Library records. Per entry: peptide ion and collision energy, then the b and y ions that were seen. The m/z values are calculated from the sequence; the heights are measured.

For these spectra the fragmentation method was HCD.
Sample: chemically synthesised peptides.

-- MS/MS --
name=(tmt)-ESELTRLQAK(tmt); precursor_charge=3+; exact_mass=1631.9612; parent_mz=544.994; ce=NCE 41
M/Z & abundance & ion \\
359.213 & 340 & b1 \\
376.276 & 579 & y1 \\
422.782 & 60 & y5^2 \\
446.245 & 240 & b2 \\
447.313 & 799 & y2 \\
473.264 & 160 & b6^2 \\
529.848 & 220 & y7^2 \\
575.287 & 999 & b3 \\
575.371 & 440 & y3 \\
593.835 & 80 & b8^2 \\
629.354 & 80 & b9^2 \\
637.885 & 300 & y9^2 \\
688.371 & 460 & b4 \\
688.456 & 240 & y4 \\
789.419 & 200 & b5 \\
1257.700 & 20 & b9 \\

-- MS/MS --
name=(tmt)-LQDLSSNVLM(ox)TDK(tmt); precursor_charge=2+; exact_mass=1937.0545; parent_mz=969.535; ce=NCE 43
M/Z & abundance & ion \\
343.254 & 470 & b1 \\
376.276 & 859 & y1 \\
471.313 & 230 & b2 \\
491.303 & 290 & y2 \\
586.340 & 999 & b3 \\
592.350 & 130 & y3 \\
699.424 & 200 & b4 \\
786.456 & 200 & b5 \\
873.488 & 90 & b6 \\
987.531 & 340 & b7 \\
1086.599 & 140 & b8 \\
1199.683 & 40 & b9 \\

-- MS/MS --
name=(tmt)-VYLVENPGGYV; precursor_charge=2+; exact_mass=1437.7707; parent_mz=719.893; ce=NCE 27
M/Z & abundance & ion \\
281.150 & 210 & y2 \\
338.171 & 30 & y3 \\
492.245 & 669 & y5 \\
605.386 & 170 & b3 \\
606.288 & 30 & y6 \\
704.454 & 300 & b4 \\
833.497 & 410 & b5 \\
947.540 & 999 & b6 \\
1101.614 & 50 & b8 \\
1158.636 & 370 & b9 \\

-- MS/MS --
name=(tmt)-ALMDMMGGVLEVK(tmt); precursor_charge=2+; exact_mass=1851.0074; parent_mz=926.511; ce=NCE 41
M/Z & abundance & ion \\
301.207 & 769 & b1 \\
376.276 & 450 & y1 \\
414.291 & 500 & b2 \\
475.344 & 310 & y2 \\
545.332 & 160 & b3 \\
604.387 & 160 & y3 \\
660.359 & 999 & b4 \\
717.471 & 140 & y4 \\
791.399 & 270 & b5 \\
816.539 & 20 & y5 \\
873.561 & 40 & y6 \\
922.440 & 100 & b6 \\
930.582 & 90 & y7 \\
979.461 & 90 & b7 \\
1036.483 & 240 & b8 \\
1061.623 & 40 & y8 \\
1135.551 & 100 & b9 \\
1192.663 & 30 & y9 \\
1248.635 & 40 & b10 \\
1307.690 & 10 & y10 \\
1377.678 & 30 & b11 \\
1438.731 & 10 & y11 \\

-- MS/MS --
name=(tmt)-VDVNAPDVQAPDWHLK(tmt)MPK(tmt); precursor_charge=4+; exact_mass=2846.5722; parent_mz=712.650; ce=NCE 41
M/Z & abundance & ion \\
329.239 & 140 & b1 \\
376.276 & 360 & y1 \\
404.595 & 40 & y6^3 \\
444.266 & 729 & b2 \\
473.328 & 659 & y2 \\
481.317 & 200 & y4^2 \\
537.314 & 70 & y9^3 \\
537.859 & 300 & y5^2 \\
543.334 & 430 & b3 \\
604.369 & 280 & y3 \\
606.389 & 320 & y6^2 \\
657.377 & 999 & b4 \\
699.428 & 430 & y7^2 \\
728.414 & 829 & b5 \\
756.942 & 70 & y8^2 \\
805.468 & 380 & y9^2 \\
840.987 & 100 & y10^2 \\
940.494 & 490 & b7 \\
961.627 & 100 & y4 \\
1039.562 & 80 & b8 \\
1074.711 & 70 & y5 \\
1167.621 & 40 & b9 \\

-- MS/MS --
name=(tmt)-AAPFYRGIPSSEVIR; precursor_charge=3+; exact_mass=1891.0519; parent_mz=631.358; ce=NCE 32
M/Z & abundance & ion \\
175.119 & 999 & y1 \\
288.203 & 40 & y2 \\
301.207 & 180 & b1 \\
372.244 & 280 & b2 \\
387.271 & 360 & y3 \\
394.219 & 350 & y7^2 \\
468.269 & 519 & b6^2 \\
496.779 & 80 & b7^2 \\
553.321 & 220 & b8^2 \\
557.322 & 50 & y10^2 \\
603.346 & 80 & y5 \\
616.366 & 350 & b4 \\
638.854 & 60 & y11^2 \\
645.364 & 90 & b10^2 \\
688.880 & 120 & b11^2 \\
690.378 & 100 & y6 \\
753.401 & 919 & b12^2 \\
760.915 & 210 & y13^2 \\
779.429 & 90 & b5 \\
787.431 & 709 & y7 \\
796.433 & 150 & y14^2 \\
802.935 & 649 & b13^2 \\
859.477 & 380 & b14^2 \\
957.536 & 230 & y9 \\

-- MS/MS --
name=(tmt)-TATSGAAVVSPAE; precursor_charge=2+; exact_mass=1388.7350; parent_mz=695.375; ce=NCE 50
M/Z & abundance & ion \\
148.060 & 160 & y1 \\
219.098 & 260 & y2 \\
316.150 & 290 & y3 \\
331.218 & 270 & b1 \\
402.255 & 250 & b2 \\
403.182 & 30 & y4 \\
503.303 & 210 & b3 \\
590.335 & 160 & b4 \\
647.356 & 709 & b5 \\
718.393 & 999 & b6 \\
789.430 & 599 & b7 \\
888.499 & 60 & b8 \\

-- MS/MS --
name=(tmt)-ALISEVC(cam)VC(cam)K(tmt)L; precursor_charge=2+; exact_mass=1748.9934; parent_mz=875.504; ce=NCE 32
M/Z & abundance & ion \\
301.207 & 709 & b1 \\
414.291 & 999 & b2 \\
489.360 & 210 & y2 \\
527.375 & 749 & b3 \\
614.407 & 250 & b4 \\
649.390 & 410 & y3 \\
743.450 & 440 & b5 \\
748.459 & 190 & y4 \\
809.957 & 410 & b10^2 \\
842.518 & 310 & b6 \\
908.490 & 330 & y5 \\
1002.549 & 110 & b7 \\
1007.558 & 240 & y6 \\
1101.618 & 100 & b8 \\
1136.600 & 90 & y7 \\
1223.633 & 370 & y8 \\
1261.648 & 40 & b9 \\
1336.717 & 150 & y9 \\
1449.801 & 100 & y10 \\

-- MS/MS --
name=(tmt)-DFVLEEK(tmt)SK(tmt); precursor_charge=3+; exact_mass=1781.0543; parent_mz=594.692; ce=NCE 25
M/Z & abundance & ion \\
345.197 & 361 & b1 \\
376.276 & 193 & y1 \\
410.786 & 927 & y3^2 \\
463.308 & 180 & y2 \\
475.308 & 999 & y4^2 \\
492.266 & 169 & b2 \\
539.829 & 301 & y5^2 \\
591.334 & 289 & b3 \\
596.371 & 349 & y6^2 \\
645.905 & 265 & y7^2 \\
660.384 & 289 & b7^2 \\
703.900 & 169 & b8^2 \\
704.418 & 229 & b4 \\
719.440 & 746 & y8^2 \\
833.461 & 409 & b5 \\
962.503 & 445 & b6 \\

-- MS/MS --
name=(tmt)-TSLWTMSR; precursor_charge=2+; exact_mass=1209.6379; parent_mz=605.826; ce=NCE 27
M/Z & abundance & ion \\
175.119 & 999 & y1 \\
262.151 & 120 & y2 \\
331.218 & 559 & b1 \\
418.250 & 190 & b2 \\
494.239 & 110 & y4 \\
531.334 & 380 & b3 \\
680.318 & 150 & y5 \\
717.413 & 500 & b4 \\
793.403 & 130 & y6 \\
818.461 & 679 & b5 \\
880.435 & 490 & y7 \\
949.501 & 350 & b6 \\
1036.533 & 320 & b7 \\

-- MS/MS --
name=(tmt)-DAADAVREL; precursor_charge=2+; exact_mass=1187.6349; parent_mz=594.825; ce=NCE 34
M/Z & abundance & ion \\
132.102 & 40 & y1 \\
261.145 & 20 & y2 \\
345.197 & 380 & b1 \\
416.234 & 90 & b2 \\
417.246 & 40 & y3 \\
464.756 & 370 & b7^2 \\
487.271 & 100 & b3 \\
516.314 & 30 & y4 \\
529.277 & 200 & b8^2 \\
587.351 & 749 & y5 \\
602.298 & 999 & b4 \\
673.335 & 470 & b5 \\
702.378 & 30 & y6 \\
772.404 & 180 & b6 \\
773.415 & 100 & y7 \\
844.452 & 270 & y8 \\

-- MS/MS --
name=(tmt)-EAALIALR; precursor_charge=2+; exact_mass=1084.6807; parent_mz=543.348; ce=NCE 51
M/Z & abundance & ion \\
175.119 & 529 & y1 \\
288.203 & 40 & y2 \\
359.213 & 220 & b1 \\
430.250 & 440 & b2 \\
472.324 & 40 & y4 \\
501.287 & 999 & b3 \\
585.408 & 20 & y5 \\
614.371 & 539 & b4 \\
656.445 & 20 & y6 \\
727.455 & 110 & b5 \\

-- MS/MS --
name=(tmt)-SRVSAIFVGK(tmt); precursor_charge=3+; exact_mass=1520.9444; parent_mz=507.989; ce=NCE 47
M/Z & abundance & ion \\
237.155 & 200 & b2^2 \\
286.690 & 20 & b3^2 \\
317.202 & 70 & b1 \\
330.206 & 190 & b4^2 \\
365.724 & 290 & b5^2 \\
376.276 & 220 & y1 \\
422.266 & 180 & b6^2 \\
433.297 & 999 & y2 \\
473.303 & 80 & b2 \\
495.800 & 120 & b7^2 \\
532.366 & 400 & y3 \\
659.404 & 100 & b4 \\
679.434 & 170 & y4 \\
730.441 & 200 & b5 \\
792.518 & 20 & y5 \\
843.525 & 120 & b6 \\
863.555 & 20 & y6 \\
990.593 & 60 & b7 \\

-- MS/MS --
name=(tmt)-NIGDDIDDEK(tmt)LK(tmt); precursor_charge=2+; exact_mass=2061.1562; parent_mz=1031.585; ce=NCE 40
M/Z & abundance & ion \\
344.213 & 999 & b1 \\
376.276 & 589 & y1 \\
457.297 & 180 & b2 \\
489.360 & 200 & y2 \\
514.319 & 120 & b3 \\
629.346 & 350 & b4 \\
659.903 & 70 & y7^2 \\
744.373 & 509 & b5 \\
787.409 & 40 & b10^2 \\
846.618 & 220 & y3 \\
972.484 & 200 & b7 \\
975.660 & 350 & y4 \\
1087.510 & 190 & b8 \\
1090.687 & 200 & y5 \\
1205.714 & 120 & y6 \\
1216.553 & 100 & b9 \\
1318.798 & 70 & y7 \\
1433.825 & 70 & y8 \\
1605.874 & 40 & y10 \\